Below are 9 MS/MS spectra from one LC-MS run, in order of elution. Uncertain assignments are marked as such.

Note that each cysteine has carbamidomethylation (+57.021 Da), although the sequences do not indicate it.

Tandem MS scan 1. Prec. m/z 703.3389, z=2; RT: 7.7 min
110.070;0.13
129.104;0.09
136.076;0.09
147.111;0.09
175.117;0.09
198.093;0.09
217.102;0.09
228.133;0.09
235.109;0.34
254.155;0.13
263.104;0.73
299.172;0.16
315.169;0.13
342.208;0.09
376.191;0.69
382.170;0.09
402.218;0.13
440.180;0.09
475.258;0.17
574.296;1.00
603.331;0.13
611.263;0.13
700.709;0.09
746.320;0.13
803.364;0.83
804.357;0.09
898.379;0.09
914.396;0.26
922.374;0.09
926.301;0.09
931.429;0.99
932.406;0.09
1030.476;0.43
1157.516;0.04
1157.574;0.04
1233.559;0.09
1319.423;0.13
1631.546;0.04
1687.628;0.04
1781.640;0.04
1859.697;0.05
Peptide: DFIVQGGDPSGTGR (0.90)
Matched intensity: 68%
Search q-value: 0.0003
Order not fixed by the main ion series: D1-F2, G6-D8, P9-G13
Interpreted peaks:
175.117 y1+
574.296 y6+
803.364 y9+
931.429 y10+
1030.476 y11+
263.104 b2+
376.191 b3+
475.258 b4+
914.396 y10-NH3+
1157.516 b12-NH3+
235.109 a2+
228.133 int VQ

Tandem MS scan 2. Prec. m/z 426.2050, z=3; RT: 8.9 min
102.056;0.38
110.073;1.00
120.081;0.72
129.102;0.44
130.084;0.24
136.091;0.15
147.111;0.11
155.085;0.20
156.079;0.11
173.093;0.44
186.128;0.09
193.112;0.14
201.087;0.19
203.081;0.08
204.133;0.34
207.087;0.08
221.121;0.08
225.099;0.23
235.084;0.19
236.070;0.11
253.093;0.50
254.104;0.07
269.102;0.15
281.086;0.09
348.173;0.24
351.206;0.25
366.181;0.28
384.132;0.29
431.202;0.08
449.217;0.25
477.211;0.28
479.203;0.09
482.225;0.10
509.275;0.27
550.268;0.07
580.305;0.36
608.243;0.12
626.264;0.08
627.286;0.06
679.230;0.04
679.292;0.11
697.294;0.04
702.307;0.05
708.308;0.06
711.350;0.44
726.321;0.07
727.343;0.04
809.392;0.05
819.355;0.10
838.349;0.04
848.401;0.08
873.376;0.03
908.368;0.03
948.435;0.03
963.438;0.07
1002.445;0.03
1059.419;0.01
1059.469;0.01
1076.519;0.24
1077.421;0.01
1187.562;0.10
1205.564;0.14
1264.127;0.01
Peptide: AELDHMAGTFGK (0.99)
Matched intensity: 66%
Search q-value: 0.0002
Order not fixed by the main ion series: G8-T9
Interpreted peaks:
147.111 y1+
204.133 y2+
351.206 y3+
509.275 y5+
580.305 y6+
711.350 y7+
848.401 y8+
963.438 y9+
482.225 y9++
1076.519 y10+
1205.564 y11+
201.087 b2+
697.294 b6+
129.102 y1-H2O+
130.084 y1-NH3+
1187.562 y11-H2O+
679.292 b6-H2O+
173.093 a2+
225.099 int DH-CO
253.093 int DH
384.132 int DHM
102.056 imm(E)
110.073 imm(H)
120.081 imm(F)

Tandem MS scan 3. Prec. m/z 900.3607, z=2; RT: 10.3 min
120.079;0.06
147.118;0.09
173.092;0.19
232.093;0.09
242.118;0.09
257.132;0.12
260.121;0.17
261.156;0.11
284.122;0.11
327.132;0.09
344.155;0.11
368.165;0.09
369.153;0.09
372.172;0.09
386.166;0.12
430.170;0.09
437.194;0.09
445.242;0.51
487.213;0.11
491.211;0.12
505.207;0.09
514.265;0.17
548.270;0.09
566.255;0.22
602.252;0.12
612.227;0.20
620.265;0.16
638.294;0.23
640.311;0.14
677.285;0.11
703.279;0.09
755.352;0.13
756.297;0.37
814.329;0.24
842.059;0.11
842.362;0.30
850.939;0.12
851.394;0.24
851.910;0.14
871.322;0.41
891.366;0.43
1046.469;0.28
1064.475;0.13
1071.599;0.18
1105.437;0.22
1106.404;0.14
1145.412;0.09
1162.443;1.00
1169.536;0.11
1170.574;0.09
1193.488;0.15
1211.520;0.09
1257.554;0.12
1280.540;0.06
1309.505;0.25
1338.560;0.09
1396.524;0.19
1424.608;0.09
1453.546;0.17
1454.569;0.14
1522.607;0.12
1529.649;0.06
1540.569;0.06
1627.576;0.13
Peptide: TASSGSFGSFDGSS(+79.97)PSNK (0.95)
Matched intensity: 55%
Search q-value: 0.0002
Order not fixed by the main ion series: T1-A2, S9-F10, G12-S13, P15-S16, N17-K18
Interpreted peaks:
261.156 y2+
445.242 y4+
612.227 y5+
756.297 y7+
871.322 y8+
1105.437 y10+
1162.443 y11+
1309.505 y12+
1396.524 y13+
1453.546 y14+
1540.569 y15+
814.329 y16++
173.092 b2+
260.121 b3+
491.211 b6+
514.265 y5-H3PO4+
1064.475 y11-H3PO4+
1145.412 y11-NH3+
1211.520 y12-H3PO4+
1522.607 y15-H2O+
1529.649 y16-H3PO4+
386.166 b5-H2O+
620.265 b7-H2O+
677.285 b8-H2O+
891.366 prec-H2O++
232.093 int SSG
120.079 imm(F)

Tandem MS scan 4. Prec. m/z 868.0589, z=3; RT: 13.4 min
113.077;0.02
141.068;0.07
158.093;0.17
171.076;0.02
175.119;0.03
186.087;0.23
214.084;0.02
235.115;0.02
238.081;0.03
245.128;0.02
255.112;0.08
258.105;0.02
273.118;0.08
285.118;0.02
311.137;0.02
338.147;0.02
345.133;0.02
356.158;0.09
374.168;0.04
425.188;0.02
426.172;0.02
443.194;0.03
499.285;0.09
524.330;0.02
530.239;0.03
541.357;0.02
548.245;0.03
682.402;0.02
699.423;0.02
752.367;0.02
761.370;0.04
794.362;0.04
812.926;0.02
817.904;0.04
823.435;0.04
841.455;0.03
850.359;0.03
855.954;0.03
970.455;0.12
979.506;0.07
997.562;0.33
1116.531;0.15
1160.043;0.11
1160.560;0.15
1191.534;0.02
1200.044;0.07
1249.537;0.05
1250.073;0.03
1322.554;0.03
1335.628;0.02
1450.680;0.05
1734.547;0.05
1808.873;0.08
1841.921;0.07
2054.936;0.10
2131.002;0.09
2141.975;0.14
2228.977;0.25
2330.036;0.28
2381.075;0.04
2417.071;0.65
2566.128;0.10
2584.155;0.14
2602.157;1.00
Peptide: NASTSSDMSSLASQGT(+79.97)PSNSAPLRR (0.80) or NASTSSDMSSLAS(+79.97)QGTPSNSAPLRR (0.15)
Interpreted peaks (best match):
175.119 y1+
541.357 y4+
699.423 y6+
997.562 y9+
499.285 y9++
1450.680 y13+
761.370 y14++
817.904 y15++
1808.873 y17+
970.455 y18++
2054.936 y19+
2141.975 y20+
2228.977 y21+
2330.036 y22+
2417.071 y23+
186.087 b2+
273.118 b3+
374.168 b4+
524.330 y4-NH3+
682.402 y6-NH3+
1160.560 y10-H2O+
752.367 y14-H2O++
855.954 y17-H3PO4++
1841.921 y18-H3PO4+
2131.002 y21-H3PO4+
1116.531 y22-H3PO4++
1160.043 y23-H3PO4++
1200.044 y23-H2O++
255.112 b3-H2O+
356.158 b4-H2O+
443.194 b5-H2O+
158.093 a2+
245.128 a3+
2602.157 prec+

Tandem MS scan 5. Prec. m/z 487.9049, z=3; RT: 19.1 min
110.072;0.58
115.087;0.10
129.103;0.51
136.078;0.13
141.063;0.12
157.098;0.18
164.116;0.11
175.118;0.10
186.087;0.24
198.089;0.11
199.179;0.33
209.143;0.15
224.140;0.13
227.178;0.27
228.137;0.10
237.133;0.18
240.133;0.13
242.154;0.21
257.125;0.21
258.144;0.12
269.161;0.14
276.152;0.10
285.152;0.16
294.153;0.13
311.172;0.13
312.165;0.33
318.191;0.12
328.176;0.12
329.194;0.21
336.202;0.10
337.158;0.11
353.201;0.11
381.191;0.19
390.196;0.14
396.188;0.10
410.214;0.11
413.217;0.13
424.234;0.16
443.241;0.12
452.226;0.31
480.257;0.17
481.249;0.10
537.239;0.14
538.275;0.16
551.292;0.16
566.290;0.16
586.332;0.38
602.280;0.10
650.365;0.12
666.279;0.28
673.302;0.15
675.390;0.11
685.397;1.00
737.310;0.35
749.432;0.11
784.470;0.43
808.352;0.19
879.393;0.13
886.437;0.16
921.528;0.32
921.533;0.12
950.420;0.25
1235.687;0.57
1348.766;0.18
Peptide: GVANAVAAAAEM(+15.99)NEK (0.99)
Matched intensity: 25%
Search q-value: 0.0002
Order not fixed by the main ion series: G1-V2, N4-A5, E14-K15
Interpreted peaks:
276.152 y2+
390.196 y3+
537.239 y4+
666.279 y5+
737.310 y6+
808.352 y7+
879.393 y8+
950.420 y9+
157.098 b2+
228.137 b3+
413.217 b5+
258.144 y2-H2O+
602.280 y5-CH4SO+
396.188 b5-NH3+
566.290 b7-NH3+
129.103 a2+
257.125 int ANA

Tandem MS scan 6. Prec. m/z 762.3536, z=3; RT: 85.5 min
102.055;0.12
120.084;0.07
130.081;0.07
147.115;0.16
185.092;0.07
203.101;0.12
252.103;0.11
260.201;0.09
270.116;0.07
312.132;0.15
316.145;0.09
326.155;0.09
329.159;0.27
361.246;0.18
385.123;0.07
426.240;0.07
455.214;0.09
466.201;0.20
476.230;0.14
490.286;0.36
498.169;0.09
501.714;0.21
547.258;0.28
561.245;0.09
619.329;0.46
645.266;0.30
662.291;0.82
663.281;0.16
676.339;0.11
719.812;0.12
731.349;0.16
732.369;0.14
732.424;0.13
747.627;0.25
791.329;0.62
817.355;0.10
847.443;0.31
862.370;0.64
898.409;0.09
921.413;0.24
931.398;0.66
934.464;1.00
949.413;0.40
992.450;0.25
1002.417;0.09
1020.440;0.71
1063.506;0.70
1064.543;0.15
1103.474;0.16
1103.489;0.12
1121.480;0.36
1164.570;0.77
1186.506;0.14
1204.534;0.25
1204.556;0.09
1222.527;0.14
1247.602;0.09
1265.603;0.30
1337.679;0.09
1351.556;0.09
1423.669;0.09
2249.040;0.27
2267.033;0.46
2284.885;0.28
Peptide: RGDFADEASATTESDIEETLK (0.99)
Matched intensity: 78%
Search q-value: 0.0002
Order not fixed by the main ion series: R1-D3
Interpreted peaks:
147.115 y1+
260.201 y2+
361.246 y3+
490.286 y4+
619.329 y5+
732.424 y6+
847.443 y7+
934.464 y8+
1063.506 y9+
1164.570 y10+
1265.603 y11+
1423.669 y13+
329.159 b3+
476.230 b4+
547.258 b5+
662.291 b6+
791.329 b7+
862.370 b8+
949.413 b9+
1020.440 b10+
1121.480 b11+
561.245 b11++
1222.527 b12+
1351.556 b13+
719.812 b14++
1247.602 y11-H2O+
312.132 b3-NH3+
645.266 b6-NH3+
931.398 b9-H2O+
466.201 b9-H2O++
1002.417 b10-H2O+
501.714 b10-H2O++
1103.474 b11-H2O+
1204.534 b12-H2O+
921.413 a9+
992.450 a10+
185.092 int TT-H2O
203.101 int TT
102.055 imm(E)

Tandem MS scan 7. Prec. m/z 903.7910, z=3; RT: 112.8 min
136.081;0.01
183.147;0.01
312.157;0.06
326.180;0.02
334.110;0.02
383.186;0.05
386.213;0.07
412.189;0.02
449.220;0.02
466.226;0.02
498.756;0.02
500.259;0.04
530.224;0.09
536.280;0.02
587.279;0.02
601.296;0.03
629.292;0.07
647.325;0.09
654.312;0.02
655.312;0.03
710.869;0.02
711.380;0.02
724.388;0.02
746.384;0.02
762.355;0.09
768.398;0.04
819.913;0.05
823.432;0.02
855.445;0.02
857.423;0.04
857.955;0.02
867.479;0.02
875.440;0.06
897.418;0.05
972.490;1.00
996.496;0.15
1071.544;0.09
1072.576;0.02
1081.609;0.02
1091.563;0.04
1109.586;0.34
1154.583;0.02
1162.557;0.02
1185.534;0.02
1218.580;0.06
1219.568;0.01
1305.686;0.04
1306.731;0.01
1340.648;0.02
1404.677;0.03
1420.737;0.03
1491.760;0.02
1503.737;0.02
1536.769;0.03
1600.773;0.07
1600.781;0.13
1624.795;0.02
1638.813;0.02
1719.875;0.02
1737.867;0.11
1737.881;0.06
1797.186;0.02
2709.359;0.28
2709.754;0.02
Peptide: DKPDAQIEVIPVDAM(+15.99)VPLDFNPNR (0.99)
Matched intensity: 80%
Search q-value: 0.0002
Order not fixed by the main ion series: D1-Q6, P22-R24
Interpreted peaks:
386.213 y3+
500.259 y4+
647.325 y5+
762.355 y6+
875.440 y7+
972.490 y8+
1071.544 y9+
536.280 y9++
1218.580 y10+
1404.677 y12+
1503.737 y13+
1600.781 y14+
857.423 y15++
655.312 b6+
768.398 b7+
897.418 b8+
449.220 b8++
996.496 b9+
498.756 b9++
1109.586 b10+
1305.686 b12+
1420.737 b13+
710.869 b13++
1491.760 b14+
746.384 b14++
1638.813 b15+
819.913 b15++
1737.867 b16+
1162.557 b21++
601.296 y10-NH3++
1091.563 b10-H2O+
1719.875 b16-H2O+
2709.359 prec+
312.157 int PVD
587.279 int PLDFN
654.312 int PDAQIE

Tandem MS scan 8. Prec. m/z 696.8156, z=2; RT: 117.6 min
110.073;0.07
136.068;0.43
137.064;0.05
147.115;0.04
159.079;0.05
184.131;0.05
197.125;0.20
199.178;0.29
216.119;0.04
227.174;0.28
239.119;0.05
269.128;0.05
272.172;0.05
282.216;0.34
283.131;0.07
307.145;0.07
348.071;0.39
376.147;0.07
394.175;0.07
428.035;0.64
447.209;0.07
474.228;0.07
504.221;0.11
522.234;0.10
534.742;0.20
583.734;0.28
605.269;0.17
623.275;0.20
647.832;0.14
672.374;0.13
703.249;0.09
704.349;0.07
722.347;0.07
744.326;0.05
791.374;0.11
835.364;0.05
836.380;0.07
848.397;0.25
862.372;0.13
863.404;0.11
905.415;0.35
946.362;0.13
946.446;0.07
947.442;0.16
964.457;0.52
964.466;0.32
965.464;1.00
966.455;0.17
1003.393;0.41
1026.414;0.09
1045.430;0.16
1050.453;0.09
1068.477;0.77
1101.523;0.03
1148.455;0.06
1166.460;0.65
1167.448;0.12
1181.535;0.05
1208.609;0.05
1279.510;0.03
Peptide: IIYGGSVT(+79.97)GASCK (0.60) or IIYGGS(+79.97)VTGASCK (0.35)
Interpreted peaks (best match):
147.115 y1+
307.145 y2+
394.175 y3+
522.234 y5+
703.249 y6+
946.362 y9+
1003.393 y10+
1166.460 y11+
583.734 y11++
227.174 b2+
447.209 y4-H2O+
504.221 y5-H2O+
605.269 y6-H3PO4+
704.349 y7-H3PO4+
791.374 y8-H3PO4+
848.397 y9-H3PO4+
905.415 y10-H3PO4+
1148.455 y11-H2O+
534.742 y11-H3PO4++
672.374 b7-H2O+
1068.477 b11-H2O+
199.178 a2+
647.832 prec-H3PO4++

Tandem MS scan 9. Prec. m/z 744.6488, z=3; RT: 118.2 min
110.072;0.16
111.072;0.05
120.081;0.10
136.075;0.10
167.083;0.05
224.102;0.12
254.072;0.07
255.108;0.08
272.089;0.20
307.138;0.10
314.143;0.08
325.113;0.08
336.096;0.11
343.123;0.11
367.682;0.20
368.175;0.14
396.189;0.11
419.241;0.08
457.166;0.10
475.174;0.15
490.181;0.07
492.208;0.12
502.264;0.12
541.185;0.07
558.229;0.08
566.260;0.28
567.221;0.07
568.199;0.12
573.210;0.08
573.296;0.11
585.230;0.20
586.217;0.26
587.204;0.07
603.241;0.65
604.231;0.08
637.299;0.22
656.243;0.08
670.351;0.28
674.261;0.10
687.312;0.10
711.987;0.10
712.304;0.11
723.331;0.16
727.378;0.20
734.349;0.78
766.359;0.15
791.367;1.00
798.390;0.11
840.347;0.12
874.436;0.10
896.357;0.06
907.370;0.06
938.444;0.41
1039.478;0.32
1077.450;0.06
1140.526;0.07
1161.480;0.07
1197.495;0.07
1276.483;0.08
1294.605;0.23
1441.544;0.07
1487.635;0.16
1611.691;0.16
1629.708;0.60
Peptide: DSSANQPAS(+79.97)PGTTFGPAGQM(+15.99)SK (0.90)
Matched intensity: 72%
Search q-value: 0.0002
Order not fixed by the main ion series: D1-N5, P7-S9, P10-G11, G18-K22
Interpreted peaks:
566.260 y5+
637.299 y6+
734.349 y7+
367.682 y7++
791.367 y8+
396.189 y8++
938.444 y9+
1039.478 y10+
1140.526 y11+
1294.605 y13+
1629.708 y16+
475.174 b5+
603.241 b6+
1441.544 b14+
492.208 y4-NH3+
502.264 y5-CH4SO+
573.296 y6-CH4SO+
670.351 y7-CH4SO+
874.436 y9-CH4SO+
1611.691 y16-H2O+
766.359 y16-H3PO4++
272.089 b3-H2O+
343.123 b4-H2O+
457.166 b5-H2O+
585.230 b6-H2O+
586.217 b6-NH3+
840.347 b9-H3PO4+
1276.483 b13-H2O+
711.987 prec-H3PO4+++
314.143 int ANQ
336.096 int PAS(+79.97)
120.081 imm(F)

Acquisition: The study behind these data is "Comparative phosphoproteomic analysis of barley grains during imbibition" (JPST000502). The sample: organism: Hordeum vulgare; strain: Golden Promise; material: embryo; extract: phosphopeptide enrichment (HAMMOC, titania). Proteins were cut into peptides with trypsin. Run on TripleTOF 5600.